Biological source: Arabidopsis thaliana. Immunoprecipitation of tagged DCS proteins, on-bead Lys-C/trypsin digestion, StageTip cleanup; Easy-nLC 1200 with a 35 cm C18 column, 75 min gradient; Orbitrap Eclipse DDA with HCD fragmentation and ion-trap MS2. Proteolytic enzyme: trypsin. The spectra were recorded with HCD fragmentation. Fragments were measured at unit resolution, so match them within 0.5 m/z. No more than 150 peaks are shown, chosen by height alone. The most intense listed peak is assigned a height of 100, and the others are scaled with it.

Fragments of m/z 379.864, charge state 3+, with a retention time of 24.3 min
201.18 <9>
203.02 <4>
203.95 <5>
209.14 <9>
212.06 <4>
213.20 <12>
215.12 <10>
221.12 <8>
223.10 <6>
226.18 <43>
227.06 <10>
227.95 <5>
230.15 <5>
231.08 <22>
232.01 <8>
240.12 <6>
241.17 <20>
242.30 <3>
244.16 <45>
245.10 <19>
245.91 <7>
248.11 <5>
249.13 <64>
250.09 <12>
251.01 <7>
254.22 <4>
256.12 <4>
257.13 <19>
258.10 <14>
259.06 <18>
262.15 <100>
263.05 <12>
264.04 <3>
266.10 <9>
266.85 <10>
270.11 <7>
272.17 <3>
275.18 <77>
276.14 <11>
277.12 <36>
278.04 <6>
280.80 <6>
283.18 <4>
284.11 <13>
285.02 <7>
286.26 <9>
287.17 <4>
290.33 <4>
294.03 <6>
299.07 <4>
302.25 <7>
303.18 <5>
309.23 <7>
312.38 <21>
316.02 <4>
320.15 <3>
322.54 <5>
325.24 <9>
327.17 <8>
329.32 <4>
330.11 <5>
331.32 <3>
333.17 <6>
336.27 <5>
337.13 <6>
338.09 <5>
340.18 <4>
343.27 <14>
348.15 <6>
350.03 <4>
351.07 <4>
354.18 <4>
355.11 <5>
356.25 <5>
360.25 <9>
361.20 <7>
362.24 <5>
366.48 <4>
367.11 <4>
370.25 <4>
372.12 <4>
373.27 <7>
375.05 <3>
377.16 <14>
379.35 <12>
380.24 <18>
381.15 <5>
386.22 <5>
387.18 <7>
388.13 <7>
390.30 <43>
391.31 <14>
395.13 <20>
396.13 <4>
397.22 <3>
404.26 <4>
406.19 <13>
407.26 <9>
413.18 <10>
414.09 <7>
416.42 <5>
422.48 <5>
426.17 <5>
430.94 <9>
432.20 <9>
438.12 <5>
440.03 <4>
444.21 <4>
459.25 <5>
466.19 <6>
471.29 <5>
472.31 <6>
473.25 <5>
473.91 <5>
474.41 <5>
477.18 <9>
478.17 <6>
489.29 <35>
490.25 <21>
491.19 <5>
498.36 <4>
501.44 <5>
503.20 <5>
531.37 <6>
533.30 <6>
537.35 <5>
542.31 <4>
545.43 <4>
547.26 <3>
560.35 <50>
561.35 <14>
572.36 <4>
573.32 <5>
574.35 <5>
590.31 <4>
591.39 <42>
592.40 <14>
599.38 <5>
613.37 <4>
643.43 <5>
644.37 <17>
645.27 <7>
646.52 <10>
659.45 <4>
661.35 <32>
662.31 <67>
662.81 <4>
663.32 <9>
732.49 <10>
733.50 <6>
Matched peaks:
ion	m/z
y2	275.18
y3	390.30
y4	489.29
y5	560.35
y6	661.35
y7	732.49
b2	277.12
b3	406.19
b4	477.18
b6++	325.24
b8++	432.20
b2-H2O	259.06
a2	249.13
y3 13C	391.31
y5 13C	561.35
y7 13C	733.50
Top hit: FEEATAVDKK
Certainty: very strong, 99%
Mods: none; Molecular formula: C50H80N12O18; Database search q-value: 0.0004; Precursor neutral mass: 1136.570 Da